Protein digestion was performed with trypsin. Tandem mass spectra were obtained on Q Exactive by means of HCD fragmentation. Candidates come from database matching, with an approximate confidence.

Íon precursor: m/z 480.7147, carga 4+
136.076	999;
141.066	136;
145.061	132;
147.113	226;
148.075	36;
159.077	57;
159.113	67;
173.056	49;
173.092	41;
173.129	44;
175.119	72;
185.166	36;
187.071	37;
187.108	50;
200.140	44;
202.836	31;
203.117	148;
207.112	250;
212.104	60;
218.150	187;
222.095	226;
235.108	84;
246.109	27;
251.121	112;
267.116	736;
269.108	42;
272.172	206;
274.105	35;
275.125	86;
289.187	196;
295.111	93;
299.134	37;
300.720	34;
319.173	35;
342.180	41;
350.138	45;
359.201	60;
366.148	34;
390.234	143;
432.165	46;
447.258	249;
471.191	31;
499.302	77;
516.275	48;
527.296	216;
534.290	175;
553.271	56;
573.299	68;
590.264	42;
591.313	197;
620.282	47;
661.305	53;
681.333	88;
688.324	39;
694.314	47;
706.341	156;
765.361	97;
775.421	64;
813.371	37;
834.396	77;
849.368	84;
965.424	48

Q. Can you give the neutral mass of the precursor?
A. Subtract 1.00728 from the m/z and multiply the result by 4: 1918.830 Da.

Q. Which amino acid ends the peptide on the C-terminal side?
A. Lysine (K).

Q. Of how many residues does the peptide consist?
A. Residue count: 19.

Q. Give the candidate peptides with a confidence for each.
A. MYADSIHHMGAN(deam)GSGTAAK
Certainty: 99%

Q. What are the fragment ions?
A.
mz,ion
136.076,Imm-Y
267.116,a2
207.112,int. YA-28
447.258,y5
147.113,y1
591.313,y7
289.187,y3
218.150,y2
534.290,y6
706.341,y8
390.234,y4
141.066,int. GT-18
145.061,int. GS
295.111,b2
275.125,int. HH
235.108,int. YA
834.396,y10
573.299,y7-18
159.077,int. GT
187.108,y4-17^2
173.056,int. N(deam)G
516.275,y6-18
620.282,y13^2
350.138,int. YAD
200.140,y2-18
269.108,int. HM
173.092,int. TA
688.324,y8-18
187.071,int. AD
813.371,y17^2
274.105,int. ADS
366.148,b3
246.109,int. SGT

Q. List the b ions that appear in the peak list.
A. b2 and b3.